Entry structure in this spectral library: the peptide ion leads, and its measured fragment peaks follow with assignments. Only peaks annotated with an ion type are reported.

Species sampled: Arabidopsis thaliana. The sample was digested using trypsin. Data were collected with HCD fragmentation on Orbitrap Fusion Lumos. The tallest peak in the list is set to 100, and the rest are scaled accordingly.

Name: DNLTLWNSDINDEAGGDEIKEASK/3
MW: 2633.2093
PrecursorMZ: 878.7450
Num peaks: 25
159.092 21 W immonium
202.082 17 a2+
212.067 9 b2-H2O+
215.139 10 int(LT)
230.078 100 b2+
234.145 10 y2+
301.130 12 int(WN)
305.183 15 y3+
317.110 12 int(NSD)
343.163 22 b3+
426.201 44 b4-H2O+
434.227 16 y4+
444.212 16 b4+
539.286 15 b5-H2O+
562.324 21 y5+
804.450 10 y7+
946.440 16 y18++
1030.969 10 y19-NH3++
1033.526 30 y10+
1039.480 18 y19++
1104.565 25 y11+
1233.610 15 y12+
1348.641 13 y13+
1444.677 11 y14-H2O+
1462.682 26 y14+
Conf.: almost certain, 99%

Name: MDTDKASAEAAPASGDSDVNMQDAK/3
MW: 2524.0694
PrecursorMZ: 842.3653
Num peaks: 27
169.096 100 int(AP)
218.149 59 y2+
247.074 33 b2+
256.128 62 int(PAS)
333.175 50 y3+
428.176 51 int(PASGD)
461.234 36 y4+
510.716 34 b10++
592.271 62 y5+
644.275 30 b6-H2O+
662.279 52 b6+
706.317 98 y6+
708.806 27 y14-H2O++
717.811 94 y14++
805.384 73 y7+
820.350 35 b8+
920.411 41 y8+
949.392 62 b9+
1007.442 50 y9+
1020.430 66 b10+
1073.449 30 b11-H2O+
1091.468 79 b11+
1122.471 30 y10+
1179.494 61 y11+
1266.525 95 y12+
1337.565 49 y13+
1434.621 73 y14+
Conf.: almost certain, 99%